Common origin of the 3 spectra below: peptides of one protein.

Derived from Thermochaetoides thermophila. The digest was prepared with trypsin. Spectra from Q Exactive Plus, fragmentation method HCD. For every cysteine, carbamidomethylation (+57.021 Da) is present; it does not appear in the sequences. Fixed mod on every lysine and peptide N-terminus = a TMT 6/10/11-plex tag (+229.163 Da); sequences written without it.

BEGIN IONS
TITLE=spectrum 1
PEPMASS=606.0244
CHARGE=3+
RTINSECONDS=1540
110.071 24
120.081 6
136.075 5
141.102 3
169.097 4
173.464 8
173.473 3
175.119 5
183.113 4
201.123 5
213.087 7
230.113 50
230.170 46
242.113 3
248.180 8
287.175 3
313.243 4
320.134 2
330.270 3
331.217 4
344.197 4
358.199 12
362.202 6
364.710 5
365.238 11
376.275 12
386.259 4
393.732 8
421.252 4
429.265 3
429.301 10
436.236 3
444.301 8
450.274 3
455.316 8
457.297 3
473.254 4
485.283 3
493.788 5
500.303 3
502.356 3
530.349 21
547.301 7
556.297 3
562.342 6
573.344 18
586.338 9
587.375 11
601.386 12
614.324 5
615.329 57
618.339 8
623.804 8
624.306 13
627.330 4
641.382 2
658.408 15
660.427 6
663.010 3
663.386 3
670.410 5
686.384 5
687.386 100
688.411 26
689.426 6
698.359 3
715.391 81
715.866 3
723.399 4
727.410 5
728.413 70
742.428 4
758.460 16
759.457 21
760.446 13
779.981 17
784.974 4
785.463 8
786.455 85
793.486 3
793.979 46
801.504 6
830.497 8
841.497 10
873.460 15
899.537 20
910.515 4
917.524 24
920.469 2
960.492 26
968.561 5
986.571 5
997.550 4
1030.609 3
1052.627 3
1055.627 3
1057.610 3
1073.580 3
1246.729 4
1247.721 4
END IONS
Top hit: TLENVLSATAKPN (0.99)
Labelled peaks: y2 = 230.113, y3 = 587.375, y4 = 658.408, y5 = 759.457, y6 = 830.497, y7 = 917.524, y8 = 1030.609, b1 = 331.217, b2 = 444.301, b3 = 573.344, b4 = 687.386, b5 = 786.455, b6 = 899.537, b7 = 986.571, b8 = 1057.610, b11++ = 793.979, y2-NH3 = 213.087, y4-NH3 = 641.382, y5-NH3 = 742.428, b7-H2O = 968.561, b11-H2O++ = 784.974, b11-NH3++ = 785.463, a5 = 758.460, internal TAK = 530.349, internal ATAK = 601.386, intact tag = 230.170

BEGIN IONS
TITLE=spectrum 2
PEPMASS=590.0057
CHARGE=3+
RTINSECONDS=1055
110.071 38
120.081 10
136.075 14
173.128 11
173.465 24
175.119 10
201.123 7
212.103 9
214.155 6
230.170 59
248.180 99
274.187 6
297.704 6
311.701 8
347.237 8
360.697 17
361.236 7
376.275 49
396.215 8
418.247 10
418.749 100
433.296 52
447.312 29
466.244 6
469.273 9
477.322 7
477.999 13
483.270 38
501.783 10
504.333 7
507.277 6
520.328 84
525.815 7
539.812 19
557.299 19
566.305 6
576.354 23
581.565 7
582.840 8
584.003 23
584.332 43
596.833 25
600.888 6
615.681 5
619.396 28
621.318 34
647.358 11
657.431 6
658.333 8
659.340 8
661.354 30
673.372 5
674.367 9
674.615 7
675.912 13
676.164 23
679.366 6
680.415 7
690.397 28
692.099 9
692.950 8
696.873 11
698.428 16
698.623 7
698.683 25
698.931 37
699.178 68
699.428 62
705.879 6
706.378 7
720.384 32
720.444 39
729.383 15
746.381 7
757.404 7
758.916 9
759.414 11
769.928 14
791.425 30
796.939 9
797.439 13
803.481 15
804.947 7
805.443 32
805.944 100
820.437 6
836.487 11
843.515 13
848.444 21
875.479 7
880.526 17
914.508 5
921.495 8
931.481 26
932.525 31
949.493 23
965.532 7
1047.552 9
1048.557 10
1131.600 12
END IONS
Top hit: YNNVAGTVTVSGK (0.99)
Labelled peaks: y1 = 376.275, y2 = 433.296, y3 = 520.328, y4 = 619.396, y5 = 720.444, b2 = 507.277, b3 = 621.318, b4 = 720.384, b5 = 791.425, b6 = 848.444, b7 = 949.493, b8 = 1048.557, b7-H2O = 931.481, b9-H2O = 1131.600, a7 = 921.495, p-H2O+++ = 584.003, p-NH3+++ = 584.332, imm Y = 136.075, intact tag = 230.170

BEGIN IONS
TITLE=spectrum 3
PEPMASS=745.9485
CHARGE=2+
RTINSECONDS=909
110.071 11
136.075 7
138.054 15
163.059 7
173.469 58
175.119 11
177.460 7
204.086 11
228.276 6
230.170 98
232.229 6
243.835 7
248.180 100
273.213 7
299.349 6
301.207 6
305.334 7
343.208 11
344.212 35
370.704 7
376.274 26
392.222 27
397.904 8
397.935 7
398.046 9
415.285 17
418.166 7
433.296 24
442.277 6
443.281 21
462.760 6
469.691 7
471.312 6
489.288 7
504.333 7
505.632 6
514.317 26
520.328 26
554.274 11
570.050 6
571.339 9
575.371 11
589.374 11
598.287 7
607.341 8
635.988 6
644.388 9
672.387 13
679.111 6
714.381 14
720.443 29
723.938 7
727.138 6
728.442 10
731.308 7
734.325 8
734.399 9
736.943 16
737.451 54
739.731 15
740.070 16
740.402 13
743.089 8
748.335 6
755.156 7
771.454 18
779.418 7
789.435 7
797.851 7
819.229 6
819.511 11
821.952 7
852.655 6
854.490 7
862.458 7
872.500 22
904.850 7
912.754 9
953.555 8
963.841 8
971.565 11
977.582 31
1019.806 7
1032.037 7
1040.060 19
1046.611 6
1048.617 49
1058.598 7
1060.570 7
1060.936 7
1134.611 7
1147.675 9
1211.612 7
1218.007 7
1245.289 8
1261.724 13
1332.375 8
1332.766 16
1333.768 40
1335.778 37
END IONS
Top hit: NVAGTVTVSGK (0.99)
Labelled peaks: y1 = 376.274, y2 = 433.296, y3 = 520.328, y5 = 720.443, y6 = 819.511, y8 = 977.582, y9 = 1048.617, y10 = 1147.675, b1 = 344.212, b2 = 443.281, b3 = 514.317, b4 = 571.339, b5 = 672.387, b6 = 771.454, b7 = 872.500, b8 = 971.565, b9 = 1058.598, b7-H2O = 854.490, b8-H2O = 953.555, a2 = 415.285, a5 = 644.388, p-H2O++ = 736.943, intact tag = 230.170

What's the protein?
Serine-type endopeptidase-like protein (CTHT_0039850, G0S8P3, Chaetomium thermophilum).

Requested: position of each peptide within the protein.
YNNVAGTVTVSGK (426-438), NVAGTVTVSGK (428-438), TLENVLSATAKPN (559-571).

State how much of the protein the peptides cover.
26 of the 919 residues, or 3%.